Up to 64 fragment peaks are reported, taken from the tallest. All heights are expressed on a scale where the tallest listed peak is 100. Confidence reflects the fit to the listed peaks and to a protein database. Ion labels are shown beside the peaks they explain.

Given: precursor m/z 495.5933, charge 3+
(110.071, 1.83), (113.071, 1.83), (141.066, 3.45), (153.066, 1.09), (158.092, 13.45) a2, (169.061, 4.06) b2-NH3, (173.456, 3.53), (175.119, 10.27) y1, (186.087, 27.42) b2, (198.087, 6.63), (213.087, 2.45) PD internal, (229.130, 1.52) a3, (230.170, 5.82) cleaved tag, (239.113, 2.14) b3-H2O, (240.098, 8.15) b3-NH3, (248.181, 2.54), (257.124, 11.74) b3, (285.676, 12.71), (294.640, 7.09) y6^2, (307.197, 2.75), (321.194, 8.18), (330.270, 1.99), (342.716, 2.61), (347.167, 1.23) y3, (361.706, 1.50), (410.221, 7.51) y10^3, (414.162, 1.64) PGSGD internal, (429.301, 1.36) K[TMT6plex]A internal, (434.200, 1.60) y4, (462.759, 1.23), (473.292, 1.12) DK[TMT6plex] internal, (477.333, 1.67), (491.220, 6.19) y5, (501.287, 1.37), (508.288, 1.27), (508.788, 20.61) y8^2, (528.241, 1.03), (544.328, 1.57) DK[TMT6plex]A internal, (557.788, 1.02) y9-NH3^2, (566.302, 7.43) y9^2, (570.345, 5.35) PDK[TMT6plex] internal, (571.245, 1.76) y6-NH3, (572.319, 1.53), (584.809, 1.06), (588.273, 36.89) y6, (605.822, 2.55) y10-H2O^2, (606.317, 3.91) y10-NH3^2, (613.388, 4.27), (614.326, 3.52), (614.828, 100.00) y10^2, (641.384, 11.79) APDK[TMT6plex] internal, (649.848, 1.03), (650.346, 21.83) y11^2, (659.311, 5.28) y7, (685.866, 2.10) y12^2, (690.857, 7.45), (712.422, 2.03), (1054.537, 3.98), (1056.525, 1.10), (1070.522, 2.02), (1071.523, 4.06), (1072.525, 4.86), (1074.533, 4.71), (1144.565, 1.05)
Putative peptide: NAAPDK[TMT6plex]APGSGDR - 0.99
Calculated monoisotopic mass: 1483.7582 Da
Matched intensity: 77%
Bonds covered: 11 of 12
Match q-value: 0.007
From protein: A-kinase anchor protein 3 (AKAP3, O75969)
Protein positions: 189-201
Observed mass: 1483.758 Da

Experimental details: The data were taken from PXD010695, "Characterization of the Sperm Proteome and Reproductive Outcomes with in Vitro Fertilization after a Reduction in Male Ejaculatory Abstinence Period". The biological material was derived from Homo sapiens. Experimental condition: material: sperm from semen; clinical group: normal. Digestion protease: trypsin. These are HCD spectra acquired on Orbitrap Fusion.